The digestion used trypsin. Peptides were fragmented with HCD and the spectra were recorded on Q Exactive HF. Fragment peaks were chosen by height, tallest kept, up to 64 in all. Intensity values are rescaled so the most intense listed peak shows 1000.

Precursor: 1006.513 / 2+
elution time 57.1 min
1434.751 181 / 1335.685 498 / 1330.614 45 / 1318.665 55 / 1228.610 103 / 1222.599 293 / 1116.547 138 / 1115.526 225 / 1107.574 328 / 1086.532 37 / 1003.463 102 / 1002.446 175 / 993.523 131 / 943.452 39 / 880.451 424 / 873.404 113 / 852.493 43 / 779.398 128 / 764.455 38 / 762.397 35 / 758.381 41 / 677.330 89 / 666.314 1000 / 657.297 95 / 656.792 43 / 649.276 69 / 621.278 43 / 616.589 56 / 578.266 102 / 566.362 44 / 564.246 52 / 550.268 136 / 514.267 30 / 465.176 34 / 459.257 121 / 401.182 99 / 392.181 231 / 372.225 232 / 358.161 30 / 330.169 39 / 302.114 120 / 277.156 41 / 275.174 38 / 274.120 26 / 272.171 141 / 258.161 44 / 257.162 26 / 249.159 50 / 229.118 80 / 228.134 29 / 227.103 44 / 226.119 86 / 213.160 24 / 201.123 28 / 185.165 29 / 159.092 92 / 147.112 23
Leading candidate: LYDWVLDNITIPC[+57.0215]HPR [confident]
Molecular formula: C92H138N24O25S
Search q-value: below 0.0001
Identified fragments: 159.092 Imm-W; 185.165 internal VL-CO; 201.123 internal LD-CO; 213.160 internal VL; 228.134 internal NI; 229.118 internal LD; 249.159 a2; 272.171 y2; 274.120 internal DW-CO; 277.156 b2; 302.114 internal DW; 392.181 b3; 401.182 internal DWV; 465.176 internal YDW; 514.267 internal DWVL; 550.268 a4; 564.246 internal YDWV; 578.266 b4; 666.314 y5; 677.330 b5; 779.398 y6; 880.451 y7; 993.523 y8; 1107.574 y9; 1222.599 y10; 1318.665 y11-NH3; 1335.685 y11; 1434.751 y12